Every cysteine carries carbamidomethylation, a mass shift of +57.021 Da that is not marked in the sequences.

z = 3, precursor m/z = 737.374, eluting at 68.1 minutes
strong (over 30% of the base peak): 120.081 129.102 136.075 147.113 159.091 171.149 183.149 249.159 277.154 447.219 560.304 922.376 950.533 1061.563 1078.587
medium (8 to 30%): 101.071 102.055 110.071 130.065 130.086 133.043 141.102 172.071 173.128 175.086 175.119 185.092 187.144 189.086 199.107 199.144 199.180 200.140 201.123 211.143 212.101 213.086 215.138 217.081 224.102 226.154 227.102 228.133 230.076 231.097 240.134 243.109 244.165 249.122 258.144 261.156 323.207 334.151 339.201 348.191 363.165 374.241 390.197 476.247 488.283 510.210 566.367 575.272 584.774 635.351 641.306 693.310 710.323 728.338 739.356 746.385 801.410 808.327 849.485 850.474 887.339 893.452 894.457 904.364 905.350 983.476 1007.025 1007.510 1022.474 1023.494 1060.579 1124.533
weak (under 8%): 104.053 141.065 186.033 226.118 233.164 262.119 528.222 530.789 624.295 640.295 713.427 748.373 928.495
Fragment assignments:
y1 147.113
y2 261.156
y3 374.241
y4 488.283
y5 635.351
y7 849.485
y8 950.533
y9 1078.587
b2 277.154
b3 348.191
b6 693.310
b7 808.327
b8 922.376
y1-H2O 129.102
y1-NH3 130.086
y9-H2O 1060.579
y9-NH3 1061.563
y9-H2O++ 530.789
b8-H2O 904.364
b8-NH3 905.350
a2 249.159
int. PIQ 339.201
int. TFN 363.165
int. ITFN 476.247
imm. Q 101.071
imm. E 102.055
imm. F 120.081
imm. Y 136.075
Best hit: YLADTEDNPIQTITFNINK 99%
Chemical formula: C98H152N24O34
Intensity explained: 48%
Backbone bonds with an ion: 13 of 18
Protein match: Cilia- and flagella-associated protein 44 (CFAP44, Q96MT7)
Residues: 800-818
Protein's organism: Homo sapiens
Neutral mass: 2209.100 Da

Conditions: Species sampled: Homo sapiens. Experimental condition: material: ejaculated spermatozoa. Digestion enzyme: trypsin. For these spectra the fragmentation method was HCD.